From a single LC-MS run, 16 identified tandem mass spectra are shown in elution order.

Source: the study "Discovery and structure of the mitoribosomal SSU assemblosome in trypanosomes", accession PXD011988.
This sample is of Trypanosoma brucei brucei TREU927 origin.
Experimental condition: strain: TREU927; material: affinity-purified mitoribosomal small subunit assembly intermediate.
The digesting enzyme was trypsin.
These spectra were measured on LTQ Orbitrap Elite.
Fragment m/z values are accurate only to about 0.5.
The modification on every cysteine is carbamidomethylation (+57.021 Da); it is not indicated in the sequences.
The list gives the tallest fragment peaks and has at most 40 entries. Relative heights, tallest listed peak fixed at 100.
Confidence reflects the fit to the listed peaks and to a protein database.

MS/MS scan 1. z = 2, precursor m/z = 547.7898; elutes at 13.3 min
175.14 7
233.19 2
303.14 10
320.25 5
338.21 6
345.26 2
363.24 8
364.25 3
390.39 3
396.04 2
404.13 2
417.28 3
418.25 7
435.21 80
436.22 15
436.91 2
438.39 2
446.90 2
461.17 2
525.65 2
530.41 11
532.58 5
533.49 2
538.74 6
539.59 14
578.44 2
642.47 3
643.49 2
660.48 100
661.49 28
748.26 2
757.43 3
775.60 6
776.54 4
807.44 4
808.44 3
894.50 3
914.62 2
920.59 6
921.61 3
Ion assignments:
- 175.14: y1 +R
- 660.48: y5
- 775.60: y6 +D
- 320.25: b2 +YR
- 807.44: b6
- 920.59: b7 +I
- 757.43: y6-H2O
- 303.14: b2-NH3
- 435.21: b3 or y3
- 661.49: y5 isotope
- 921.61: b7 isotope
Top candidate: YRDPQFIR [very high, 99%]
Modified residues: none; Precursor mass error: -1.7 ppm; Order taken from the database: Y1-R2, P4-F6

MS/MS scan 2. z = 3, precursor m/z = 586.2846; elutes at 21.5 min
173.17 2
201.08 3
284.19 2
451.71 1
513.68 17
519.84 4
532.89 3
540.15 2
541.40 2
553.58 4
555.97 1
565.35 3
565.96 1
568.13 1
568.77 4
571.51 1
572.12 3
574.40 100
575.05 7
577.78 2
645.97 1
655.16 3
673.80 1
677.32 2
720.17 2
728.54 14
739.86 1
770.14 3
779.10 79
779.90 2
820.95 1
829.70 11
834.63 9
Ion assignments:
- 532.89: y9^2+
- 655.16: y11^2+ +ED
- 728.54: y12^2+ +F
- 779.10: y13^2+ +T
- 519.84: y13^3+
- 829.70: y14^2+ +T
- 553.58: y14^3+
- 201.08: b2 +VT
- 513.68: y13-H2O^3+
Top candidate: VTTFEDGTTKEEMIR [high, 90%]
Modified residues: none; Precursor mass error: -1.7 ppm; Order taken from the database: E5-D6, G7-R15

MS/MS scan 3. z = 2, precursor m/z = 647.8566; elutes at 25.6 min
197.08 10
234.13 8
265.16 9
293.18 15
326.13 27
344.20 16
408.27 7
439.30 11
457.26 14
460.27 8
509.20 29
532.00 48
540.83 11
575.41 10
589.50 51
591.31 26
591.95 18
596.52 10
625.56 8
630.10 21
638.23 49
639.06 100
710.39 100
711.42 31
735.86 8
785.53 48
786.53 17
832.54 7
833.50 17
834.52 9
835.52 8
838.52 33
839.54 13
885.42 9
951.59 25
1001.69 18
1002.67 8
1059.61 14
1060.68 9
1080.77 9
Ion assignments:
- 710.39: y6
- 838.52: y7 +K
- 951.59: y8 +L
- 540.83: y9^2+ +E
- 591.31: y10^2+ +T
- 344.20: b3 +LTE
- 457.26: b4 +L
- 293.18: b5^2+ +K
- 509.20: y4-NH3
- 532.00: y9-H2O^2+
- 197.08: b2-H2O
- 326.13: b3-H2O
- 439.30: b4-H2O
- 639.06: prec-H2O^2+
- 711.42: y6 isotope
- 839.54: y7 isotope
Top candidate: LTELKPSMFTK [very high, 99%]
Modified residues: none; Precursor mass error: -1.2 ppm; Order taken from the database: P6-K11

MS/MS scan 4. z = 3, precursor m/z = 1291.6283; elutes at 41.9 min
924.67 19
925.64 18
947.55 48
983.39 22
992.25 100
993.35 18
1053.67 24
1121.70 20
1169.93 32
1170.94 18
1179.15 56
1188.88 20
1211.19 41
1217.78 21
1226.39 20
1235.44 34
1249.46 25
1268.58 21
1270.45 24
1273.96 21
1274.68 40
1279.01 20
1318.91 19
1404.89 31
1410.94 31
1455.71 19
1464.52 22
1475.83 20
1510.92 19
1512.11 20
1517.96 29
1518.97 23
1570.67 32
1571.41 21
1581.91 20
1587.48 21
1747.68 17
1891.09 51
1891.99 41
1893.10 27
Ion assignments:
- 924.67: y8
- 1053.67: y9 +E
- 1404.89: y12 +STY
- 1517.96: y13 +L
- 1891.09: y17
- 1570.67: y29^2+
- 1747.68: y32^2+ +QLL
- 1211.19: y33^3+ +H
- 947.55: b8
- 1581.91: b14
- 992.25: b18^2+
- 1235.44: b23^2+
- 1279.01: b24^2+ +S
- 1410.94: b26^2+ +TY
- 1188.88: b33^3+
- 983.39: b18-H2O^2+
- 1169.93: b22-H2O^2+
- 1226.39: b23-H2O^2+
- 1510.92: b13 or b28^2+
- 1518.97: y13 isotope
- 1891.99: y17 isotope
Top candidate: ELHQLLGRPHSLEATNADGSNDLSTYEANTSQLYK [high, 90%]
Modified residues: none; Precursor mass error: +0.5 ppm; Order taken from the database: E1-L2, Q4-L6, G7-R8, P9-A14, T15-D18, G19-D22, T25-Y26, A28-L33, Y34-K35

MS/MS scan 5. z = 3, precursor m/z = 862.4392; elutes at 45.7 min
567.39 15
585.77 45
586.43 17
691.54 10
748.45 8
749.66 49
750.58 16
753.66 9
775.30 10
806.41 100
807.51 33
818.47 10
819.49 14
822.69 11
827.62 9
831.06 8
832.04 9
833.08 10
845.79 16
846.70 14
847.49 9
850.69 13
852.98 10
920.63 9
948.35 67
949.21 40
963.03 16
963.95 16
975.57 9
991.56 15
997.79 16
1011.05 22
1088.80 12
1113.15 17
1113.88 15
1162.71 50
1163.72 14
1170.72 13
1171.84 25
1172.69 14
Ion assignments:
- 1170.72: y10
- 585.77: y10^2+
- 749.66: y13^2+ +PMV
- 806.41: y14^2+ +L
- 948.35: y17^2+ +GVQ
- 997.79: y18^2+ +V
- 775.30: y21^3+ +VDD
- 975.57: b9
Top candidate: VYVDDVGVQLPMVPPHAPVHEMR [high, 90%]
Modified residues: none; Precursor mass error: +1.1 ppm; Order taken from the database: V1-Y2, V3-D5, G7-Q9, P11-V13, P14-R23

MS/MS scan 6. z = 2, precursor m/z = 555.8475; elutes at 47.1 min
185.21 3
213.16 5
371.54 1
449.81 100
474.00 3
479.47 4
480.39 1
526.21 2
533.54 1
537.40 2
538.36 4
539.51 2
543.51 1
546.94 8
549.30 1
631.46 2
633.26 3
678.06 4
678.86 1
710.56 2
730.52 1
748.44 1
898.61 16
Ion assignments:
- 631.46: y5
- 898.61: y8 +PAV
- 449.81: y8^2+
- 213.16: b2 +IV
- 710.56: b7
- 185.21: a2
- 546.94: prec-H2O^2+
Top candidate: IVPAVTELLR [high, 90%]
Modified residues: none; Precursor mass error: -0.4 ppm; Order taken from the database: I1-V2, P3-V5, T6-E7, L8-R10

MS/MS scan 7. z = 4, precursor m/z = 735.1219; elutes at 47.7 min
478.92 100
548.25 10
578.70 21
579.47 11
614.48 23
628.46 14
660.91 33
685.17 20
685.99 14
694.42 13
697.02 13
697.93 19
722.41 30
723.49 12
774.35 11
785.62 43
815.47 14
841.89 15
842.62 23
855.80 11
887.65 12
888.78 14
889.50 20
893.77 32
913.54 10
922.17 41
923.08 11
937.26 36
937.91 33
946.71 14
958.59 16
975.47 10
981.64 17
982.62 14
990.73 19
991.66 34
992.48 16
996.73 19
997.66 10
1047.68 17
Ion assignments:
- 478.92: y8^2+
- 785.62: y14^2+
- 841.89: y15^2+ +L
- 922.17: y16^2+ +C
- 990.73: y17^2+ +H
- 660.91: y17^3+
- 722.41: y19^3+ +AI
- 893.77: y24^3+
- 937.26: y25^3+ +M
- 774.35: b7
- 958.59: b9 +AI
- 548.25: b10^2+ +H
- 628.46: b11^2+ +C
- 991.66: b18^2+
Top candidate: KMNTAIDAIHCLAEANLDPTVEAQRR [high, 90%]
Modified residues: only the fixed ones; Precursor mass error: -0.4 ppm; Order taken from the database: N3-D7, A8-I9, A13-D18, P19-R26

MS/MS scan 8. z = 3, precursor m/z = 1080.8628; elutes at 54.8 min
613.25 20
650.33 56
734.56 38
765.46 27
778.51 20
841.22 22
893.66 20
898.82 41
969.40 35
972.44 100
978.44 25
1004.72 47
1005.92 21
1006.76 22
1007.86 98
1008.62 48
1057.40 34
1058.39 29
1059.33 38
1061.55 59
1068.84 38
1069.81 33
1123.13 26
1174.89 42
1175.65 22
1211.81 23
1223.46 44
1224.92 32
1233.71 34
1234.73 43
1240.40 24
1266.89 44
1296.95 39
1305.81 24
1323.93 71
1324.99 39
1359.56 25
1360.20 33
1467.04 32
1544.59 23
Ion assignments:
- 650.33: y6
- 893.66: y8 +EN
- 1006.76: y9 +L
- 1233.71: y12 +GAV
- 734.56: b6
- 1061.55: b9 +VLD
- 969.40: b17^2+
- 1004.72: b18^2+ +A
- 1068.84: b20^2+ +GA
- 1174.89: b22^2+ +VL
Top candidate: RLVSYDVLDCTLGSGYHAGAVLENGGPYTR [high, 90%]
Modified residues: only the fixed ones; Precursor mass error: -0.1 ppm; Order taken from the database: R1-D6, V7-D9, C10-H17, G19-A20, E23-N24, G25-R30

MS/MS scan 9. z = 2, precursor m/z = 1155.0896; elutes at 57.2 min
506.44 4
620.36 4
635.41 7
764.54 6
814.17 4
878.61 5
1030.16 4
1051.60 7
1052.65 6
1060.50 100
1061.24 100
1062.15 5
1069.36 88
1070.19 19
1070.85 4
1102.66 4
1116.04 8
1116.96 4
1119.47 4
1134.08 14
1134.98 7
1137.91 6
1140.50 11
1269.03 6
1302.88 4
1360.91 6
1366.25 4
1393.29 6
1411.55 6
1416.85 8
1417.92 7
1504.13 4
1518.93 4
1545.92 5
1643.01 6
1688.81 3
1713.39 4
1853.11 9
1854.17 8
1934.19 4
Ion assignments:
- 506.44: y4
- 635.41: y5 +E
- 1416.85: y12
- 1643.01: y14 +PE
- 878.61: y15^2+ +L
- 1853.11: y16 +P
- 1069.36: y18^2+ +QR
- 1060.50: y18-H2O^2+
- 1102.66: b10-H2O
- 1417.92: y12 isotope
- 1854.17: y16 isotope
Top candidate: GDQRPLPENLQALLEEETTR [very high, 99%]
Modified residues: none; Precursor mass error: -0.5 ppm; Order taken from the database: G1-D2, Q3-R4, P7-E8, N9-E15, E17-R20

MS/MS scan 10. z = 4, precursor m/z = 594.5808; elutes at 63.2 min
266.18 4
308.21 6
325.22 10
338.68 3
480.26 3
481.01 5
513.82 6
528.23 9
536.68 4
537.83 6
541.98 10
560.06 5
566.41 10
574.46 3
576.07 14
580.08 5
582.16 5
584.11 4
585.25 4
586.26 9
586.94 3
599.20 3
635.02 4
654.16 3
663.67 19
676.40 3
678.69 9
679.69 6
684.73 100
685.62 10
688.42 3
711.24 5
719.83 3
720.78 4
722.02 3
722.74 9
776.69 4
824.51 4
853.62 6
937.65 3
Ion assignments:
- 676.40: y6
- 528.23: y9^2+ +HQL
- 635.02: y11^2+ +TL
- 663.67: y12^2+ +G
- 719.83: y13^2+ +L
- 776.69: y14^2+ +L
- 684.73: y18^3+
- 325.22: b3 +NPL
- 582.16: b5 +PC
- 711.24: b6 +E
- 937.65: b8 +LL
- 308.21: b3-NH3
- 678.69: y18-H2O^3+ or y18-NH3^3+
Top candidate: NPLPCELLLGTLHQLPGPHIR [very high, 99%]
Modified residues: only the fixed ones; Precursor mass error: -0.1 ppm; Order taken from the database: N1-L3, P4-C5, T11-L12, H13-L15, P16-R21

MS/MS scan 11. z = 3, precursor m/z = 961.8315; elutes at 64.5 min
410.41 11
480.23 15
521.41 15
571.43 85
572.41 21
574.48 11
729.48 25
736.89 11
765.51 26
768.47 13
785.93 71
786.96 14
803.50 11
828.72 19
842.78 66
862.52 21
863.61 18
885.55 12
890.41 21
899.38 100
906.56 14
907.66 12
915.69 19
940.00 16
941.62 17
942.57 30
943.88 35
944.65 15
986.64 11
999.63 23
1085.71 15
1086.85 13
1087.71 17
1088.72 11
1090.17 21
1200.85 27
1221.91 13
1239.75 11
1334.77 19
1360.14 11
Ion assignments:
- 765.51: y6
- 862.52: y7 +P
- 1087.71: y9 +QP
- 1200.85: y10 +L
- 828.72: y14^2+
- 1090.17: y18^2+
- 785.93: b12^2+
- 842.78: b13^2+ +I
- 899.38: b14^2+ +L
- 521.41: y4-NH3
- 941.62: y8-H2O
- 942.57: y8-NH3
- 574.48: b4-H2O
- 1085.71: a8
- 1088.72: y9 isotope
Top candidate: YWEIIRDHDVQDILQPPNLVTYR [high, 90%]
Modified residues: none; Precursor mass error: +0.4 ppm; Order taken from the database: Y1-I5, R6-D9, V10-D12, Q15-P16, N18-R23

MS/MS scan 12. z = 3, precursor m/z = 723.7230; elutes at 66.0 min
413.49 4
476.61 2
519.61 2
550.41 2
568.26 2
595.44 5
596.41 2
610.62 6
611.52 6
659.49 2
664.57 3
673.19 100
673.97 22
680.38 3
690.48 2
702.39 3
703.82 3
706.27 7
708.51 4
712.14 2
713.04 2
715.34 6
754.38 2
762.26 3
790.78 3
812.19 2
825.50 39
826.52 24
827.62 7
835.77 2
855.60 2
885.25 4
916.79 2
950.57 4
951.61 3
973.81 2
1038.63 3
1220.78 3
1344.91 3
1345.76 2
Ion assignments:
- 690.48: y5
- 1344.91: y11
- 673.19: y11^2+
- 595.44: b5
- 825.50: b7 +MV
- 413.49: b7^2+
- 610.62: b11^2+
- 708.51: b6-H2O
- 596.41: b5 isotope
- 826.52: b7 isotope
- 1345.76: y11 isotope
Top candidate: RLPVEMVPPISPYTDLWR [high, 90%]
Modified residues: none; Precursor mass error: +0.9 ppm; Order taken from the database: R1-E5, M6-V7, P8-S11, P12-Y13, T14-R18

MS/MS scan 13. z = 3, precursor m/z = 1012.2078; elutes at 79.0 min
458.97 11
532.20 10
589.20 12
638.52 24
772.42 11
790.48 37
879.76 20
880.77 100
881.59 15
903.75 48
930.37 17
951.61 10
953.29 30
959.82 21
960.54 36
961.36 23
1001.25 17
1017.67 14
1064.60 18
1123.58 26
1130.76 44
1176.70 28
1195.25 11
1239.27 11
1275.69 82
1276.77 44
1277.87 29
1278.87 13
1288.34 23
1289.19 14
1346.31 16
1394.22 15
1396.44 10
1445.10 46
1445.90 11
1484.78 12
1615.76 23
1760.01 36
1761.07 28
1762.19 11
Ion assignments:
- 790.48: y7
- 903.75: y8 +L
- 960.54: y9 +G
- 1017.67: y10 +G
- 1130.76: y11 +L
- 1760.01: y17
- 880.77: y17^2+
- 930.37: y18^2+ +V
- 532.20: b8^2+
- 1176.70: b9 +L
- 589.20: b9^2+
- 1275.69: b10 +V
- 638.52: b10^2+
- 879.76: b15^2+
- 953.29: b16^2+ +F
- 1123.58: b20^2+
- 1288.34: b23^2+ +CAV
- 1445.10: b26^2+ +DVV
- 772.42: b13^2+ or y7-H2O
- 961.36: y9 isotope
- 1276.77: b10 isotope
- 1761.07: y17 isotope
Top candidate: FRNPQCFILVPGNTLFLGGLCAVDVVK [high, 90%]
Modified residues: only the fixed ones; Precursor mass error: +2.7 ppm; Order taken from the database: F1-I8, P11-L15, C21-V23, D24-V26

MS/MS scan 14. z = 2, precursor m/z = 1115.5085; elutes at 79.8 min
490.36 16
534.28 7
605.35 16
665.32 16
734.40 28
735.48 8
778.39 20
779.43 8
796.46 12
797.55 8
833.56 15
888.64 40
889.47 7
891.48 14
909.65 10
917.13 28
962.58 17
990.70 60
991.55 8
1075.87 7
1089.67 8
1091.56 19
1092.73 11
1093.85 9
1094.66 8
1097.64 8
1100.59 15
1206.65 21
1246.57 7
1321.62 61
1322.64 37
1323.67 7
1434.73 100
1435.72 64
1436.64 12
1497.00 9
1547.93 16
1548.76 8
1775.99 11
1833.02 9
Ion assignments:
- 490.36: y4
- 605.35: y5 +D
- 734.40: y6 +E
- 833.56: y7 +V
- 962.58: y8 +E
- 1091.56: y9 +E
- 1206.65: y10 +D
- 1321.62: y11 +D
- 1434.73: y12 +L
- 1547.93: y13 +I
- 1775.99: y15 +PM
- 888.64: y15^2+
- 1833.02: y16 +G
- 917.13: y16^2+
- 990.70: y17^2+ +F
- 796.46: b7
- 909.65: b8 +L
- 534.28: b5-H2O
- 665.32: b6-H2O
- 778.39: b7-H2O
- 891.48: b8-H2O
- 735.48: y6 isotope
- 779.43: b7-H2O isotope
- 797.55: b7 isotope
- 1092.73: y9 isotope
- 1322.64: y11 isotope
- 1435.72: y12 isotope
- 1548.76: y13 isotope
Top candidate: SYFGPMILDDEEVEDALMR [very high, 99%]
Modified residues: none; Precursor mass error: +2.5 ppm; Order taken from the database: S1-Y2, P5-M6, A16-R19

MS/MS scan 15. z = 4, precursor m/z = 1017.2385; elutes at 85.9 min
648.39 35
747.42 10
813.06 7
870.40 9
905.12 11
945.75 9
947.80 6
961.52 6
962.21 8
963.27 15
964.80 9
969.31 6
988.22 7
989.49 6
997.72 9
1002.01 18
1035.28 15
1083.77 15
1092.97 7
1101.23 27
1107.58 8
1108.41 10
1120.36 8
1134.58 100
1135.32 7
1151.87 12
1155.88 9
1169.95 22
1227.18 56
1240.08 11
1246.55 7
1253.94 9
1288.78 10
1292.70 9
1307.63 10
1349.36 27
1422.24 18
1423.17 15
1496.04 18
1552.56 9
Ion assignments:
- 648.39: y7
- 747.42: y8 +V
- 963.27: y10 +DT
- 988.22: y27^3+
- 813.06: b13^2+
- 905.12: b15^2+ +LA
- 1151.87: b19^2+
- 1422.24: b24^2+
- 1496.04: b25^2+ +F
- 997.72: b25^3+
- 1552.56: b26^2+ +L
- 1035.28: b26^3+
- 1307.63: b35^3+
- 870.40: b7-H2O
Top candidate: NFWMTAHCGNYIELADLQHPPSIFFLDTVSATGQGK [high, 90%]
Modified residues: only the fixed ones; Precursor mass error: +1.5 ppm; Order taken from the database: N1-G9, N10-E13, L14-A15, D16-H19, P20-F24, D27-T28, S30-G35

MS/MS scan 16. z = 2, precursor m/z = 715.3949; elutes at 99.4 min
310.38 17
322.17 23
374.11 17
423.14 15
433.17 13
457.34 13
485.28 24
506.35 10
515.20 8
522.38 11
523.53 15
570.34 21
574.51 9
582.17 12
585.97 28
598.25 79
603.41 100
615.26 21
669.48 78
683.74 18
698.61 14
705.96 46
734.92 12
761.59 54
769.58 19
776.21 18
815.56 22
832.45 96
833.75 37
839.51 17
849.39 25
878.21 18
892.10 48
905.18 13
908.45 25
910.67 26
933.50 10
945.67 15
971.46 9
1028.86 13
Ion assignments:
- 522.38: y4
- 669.48: y5 +F
- 832.45: y6 +Y
- 945.67: y7 +L
- 603.41: y9^2+ +PY
- 322.17: b3 +[Gln->pyro-Glu]-QLP
- 485.28: b4 +Y
- 598.25: b5 +L
- 761.59: b6 +Y
- 908.45: b7 +F
- 457.34: a4
- 570.34: a5
- 705.96: prec-H2O^2+
Top candidate: [Gln->pyro-Glu]-QLPYLYFVLYK [very high, 99%]
Modified residues: cyclisation to pyroglutamate on the N-terminus; Precursor mass error: +4.1 ppm; Order taken from the database: Q1-L2, V8-K11